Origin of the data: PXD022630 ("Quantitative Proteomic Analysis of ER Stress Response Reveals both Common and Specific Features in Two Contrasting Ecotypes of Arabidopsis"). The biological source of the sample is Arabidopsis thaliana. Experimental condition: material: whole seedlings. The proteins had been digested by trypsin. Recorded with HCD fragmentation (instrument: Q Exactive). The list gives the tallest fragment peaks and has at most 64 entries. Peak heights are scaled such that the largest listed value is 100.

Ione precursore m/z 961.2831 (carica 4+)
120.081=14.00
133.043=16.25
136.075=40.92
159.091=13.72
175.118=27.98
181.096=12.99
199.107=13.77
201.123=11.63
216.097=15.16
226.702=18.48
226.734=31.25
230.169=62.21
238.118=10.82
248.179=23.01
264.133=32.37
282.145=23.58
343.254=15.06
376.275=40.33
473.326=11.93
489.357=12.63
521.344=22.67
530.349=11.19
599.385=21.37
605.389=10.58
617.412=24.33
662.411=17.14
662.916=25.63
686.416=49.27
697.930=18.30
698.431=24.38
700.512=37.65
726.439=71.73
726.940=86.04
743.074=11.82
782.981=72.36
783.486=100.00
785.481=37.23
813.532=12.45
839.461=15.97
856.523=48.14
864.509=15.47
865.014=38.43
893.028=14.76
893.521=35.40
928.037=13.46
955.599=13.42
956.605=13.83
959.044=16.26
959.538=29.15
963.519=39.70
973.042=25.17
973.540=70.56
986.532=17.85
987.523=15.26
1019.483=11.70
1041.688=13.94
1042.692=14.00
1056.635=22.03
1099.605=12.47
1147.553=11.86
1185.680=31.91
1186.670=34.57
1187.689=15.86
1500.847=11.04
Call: [TMT6plex]-LK[TMT6plex]PPFPANAGLYGC[Carbamidomethyl]PTTVTNVETVAVSPTILR
Certainty: 99%
Not ruled out: none
Mods: a TMT 6/10/11-plex tag on the N-terminus, a TMT 6/10/11-plex tag on K2 and carbamidomethylation on C14
Formula: C169[13C]8H287N41[15N]2O49S
Calculated mass: 3841.1218 Da
Share of listed intensity explained: 61%
Cleavages seen: 19 of 31
Source protein: NADH dehydrogenase [ubiquinone] flavoprotein 1, mitochondrial (At5g08530, Q9FNN5)
Protein positions: 248-279
Order not fixed by the main ion series: P3-F5, P6-A7, P15-V21, P28-L31
What each peak is:
120.081 imm(F)
133.043 imm(C(cam))
136.075 imm(Y)
175.118 y1
230.169 whole tag
343.254 b1
521.344 b5^2
599.385 y5
605.389 b7^2
662.411 b8^2
662.916 b8^2+i
686.416 y6
697.930 b9^2
698.431 b9^2+i
700.512 b2
726.439 b10^2
726.940 b10^2+i
782.981 b11^2
783.486 b11^2+i
785.481 y7
856.523 y8
864.509 b12^2
893.028 b13^2
955.599 y9
956.605 y9+i
973.042 b14^2
1041.688 b5
1042.692 b5+i
1056.635 y10
1185.680 y11
1186.670 y11+i
1187.689 y11+2i